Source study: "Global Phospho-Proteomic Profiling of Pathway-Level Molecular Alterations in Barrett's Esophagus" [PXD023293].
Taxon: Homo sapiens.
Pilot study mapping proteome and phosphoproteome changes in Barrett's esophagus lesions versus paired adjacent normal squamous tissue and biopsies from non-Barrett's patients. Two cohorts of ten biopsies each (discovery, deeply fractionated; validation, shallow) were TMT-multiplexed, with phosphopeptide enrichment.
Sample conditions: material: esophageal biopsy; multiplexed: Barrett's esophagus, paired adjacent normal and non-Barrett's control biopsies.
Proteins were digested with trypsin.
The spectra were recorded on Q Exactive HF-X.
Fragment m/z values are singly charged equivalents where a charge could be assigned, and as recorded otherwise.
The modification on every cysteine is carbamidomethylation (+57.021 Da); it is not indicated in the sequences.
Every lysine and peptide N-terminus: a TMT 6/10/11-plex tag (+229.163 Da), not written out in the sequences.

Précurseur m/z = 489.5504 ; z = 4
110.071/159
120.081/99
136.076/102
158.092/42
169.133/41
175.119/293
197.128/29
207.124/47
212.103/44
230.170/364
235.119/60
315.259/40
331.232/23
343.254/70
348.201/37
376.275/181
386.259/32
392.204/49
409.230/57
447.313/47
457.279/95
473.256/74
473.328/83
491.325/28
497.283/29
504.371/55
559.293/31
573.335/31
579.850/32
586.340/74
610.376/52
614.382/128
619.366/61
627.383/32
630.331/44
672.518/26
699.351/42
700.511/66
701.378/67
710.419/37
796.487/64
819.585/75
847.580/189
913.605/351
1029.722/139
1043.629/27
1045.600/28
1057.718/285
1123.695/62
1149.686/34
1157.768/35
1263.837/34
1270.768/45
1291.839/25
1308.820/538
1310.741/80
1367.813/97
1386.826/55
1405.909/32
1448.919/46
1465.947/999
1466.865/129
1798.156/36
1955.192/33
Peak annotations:
376.28,y1
473.33,y2
1157.77,y6
473.26,b3
699.35,b5
230.17,tag ion
Best hit: GEGPEVDVKLPK - fairly high, 90%
Chemical formula: C80[13C]12H154N17[15N]3O25
Error: +0.9 ppm
Matched intensity: 12%
Bond coverage: 5 of 11
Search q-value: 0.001
Protein: Neuroblast differentiation-associated protein AHNAK (AHNAK, Q09666)
Protein positions: 1397-1408
Organism: Homo sapiens